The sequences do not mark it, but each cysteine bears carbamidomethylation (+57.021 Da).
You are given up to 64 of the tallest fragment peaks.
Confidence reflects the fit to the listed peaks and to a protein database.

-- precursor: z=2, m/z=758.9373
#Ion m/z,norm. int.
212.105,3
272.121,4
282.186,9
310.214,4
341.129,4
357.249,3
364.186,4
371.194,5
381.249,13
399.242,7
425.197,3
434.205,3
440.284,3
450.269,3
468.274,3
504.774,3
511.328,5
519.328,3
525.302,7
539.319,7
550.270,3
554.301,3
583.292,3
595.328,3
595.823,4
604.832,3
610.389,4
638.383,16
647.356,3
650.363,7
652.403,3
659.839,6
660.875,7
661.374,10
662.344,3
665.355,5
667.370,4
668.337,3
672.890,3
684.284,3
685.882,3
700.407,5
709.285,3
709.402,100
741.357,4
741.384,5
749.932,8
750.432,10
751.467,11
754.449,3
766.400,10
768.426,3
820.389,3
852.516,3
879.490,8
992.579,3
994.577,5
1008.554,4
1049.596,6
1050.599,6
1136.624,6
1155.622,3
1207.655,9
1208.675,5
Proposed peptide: VPLASGLLTGKFDAK
P(correct): 0.99
PTMs: none
Molecular formula: C70H117N17O20
Mass error: -4.0 ppm
Explained intensity: 70%
Bonds covered: 12 of 14
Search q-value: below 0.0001
Residues whose order the peaks leave open: G10-K11, F12-D13
Annotation:
709.402,y14++
638.383,b7
381.249,b4
751.467,b8
766.400,y7
750.432,p-NH3++
661.374,y13++ iso1
1207.655,y12
749.932,p-H2O++
879.490,y8
539.319,int PLASGL
525.302,b6
660.875,y13++
650.363,b13++
1050.599,y10 iso1
1049.596,y10
1136.624,y11
700.407,y14-H2O++
665.355,y6
310.214,b3
610.389,a7
595.823,y12-NH3++
852.516,b9
440.284,a5
519.328,b11++
647.356,y6-H2O
685.882,b14++
450.269,b5-H2O
992.579,y9
468.274,b5
595.328,y12-H2O++

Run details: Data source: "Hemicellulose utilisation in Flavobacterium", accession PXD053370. The sample is from Flavobacterium sp. F52. The peptides result from digestion with trypsin. Analysis was carried out on Orbitrap Fusion.